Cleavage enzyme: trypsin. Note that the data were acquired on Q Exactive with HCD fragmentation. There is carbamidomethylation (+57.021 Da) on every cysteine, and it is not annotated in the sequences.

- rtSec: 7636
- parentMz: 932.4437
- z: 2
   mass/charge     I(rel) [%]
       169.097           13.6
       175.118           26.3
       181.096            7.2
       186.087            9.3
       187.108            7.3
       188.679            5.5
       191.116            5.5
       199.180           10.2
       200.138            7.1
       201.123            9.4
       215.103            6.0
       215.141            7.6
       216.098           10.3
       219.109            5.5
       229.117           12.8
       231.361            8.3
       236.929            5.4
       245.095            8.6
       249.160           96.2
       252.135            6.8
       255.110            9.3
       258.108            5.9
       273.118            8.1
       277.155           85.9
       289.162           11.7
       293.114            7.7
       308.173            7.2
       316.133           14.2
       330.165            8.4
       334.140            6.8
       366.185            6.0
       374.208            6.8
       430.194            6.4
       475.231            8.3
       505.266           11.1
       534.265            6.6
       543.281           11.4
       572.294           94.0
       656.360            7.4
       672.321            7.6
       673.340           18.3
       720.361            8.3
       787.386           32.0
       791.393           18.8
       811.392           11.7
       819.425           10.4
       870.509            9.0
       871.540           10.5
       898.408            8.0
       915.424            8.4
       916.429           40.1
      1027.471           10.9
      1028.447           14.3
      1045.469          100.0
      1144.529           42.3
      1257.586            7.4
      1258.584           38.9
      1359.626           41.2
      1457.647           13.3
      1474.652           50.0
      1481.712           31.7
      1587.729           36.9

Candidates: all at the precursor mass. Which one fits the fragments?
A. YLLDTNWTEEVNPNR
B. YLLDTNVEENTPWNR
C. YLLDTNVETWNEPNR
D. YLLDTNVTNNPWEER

YLLDTNVEENTPWNR, candidate B. Matched fragment ions of the b and y series: 10 for A, 16 for B, 13 for C and 11 for D.

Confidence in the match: confident
Peak assignments: [(175.12, "y1"), (201.12, "int LD-CO"), (216.10, "int TN"), (229.12, "int LD"), (249.16, "a2"), (277.16, "b2"), (289.16, "y2"), (330.17, "int LDT"), (430.19, "int DTNV"), (505.27, "b4"), (572.29, "y4"), (673.34, "y5"), (720.36, "b6"), (787.39, "y6"), (819.43, "b7"), (898.41, "y7-H2O"), (916.43, "y7"), (1027.47, "y8-H2O"), (1028.45, "y8-NH3"), (1045.47, "y8"), (1144.53, "y9"), (1258.58, "y10"), (1359.63, "y11"), (1457.65, "y12-NH3"), (1474.65, "y12"), (1587.73, "y13")]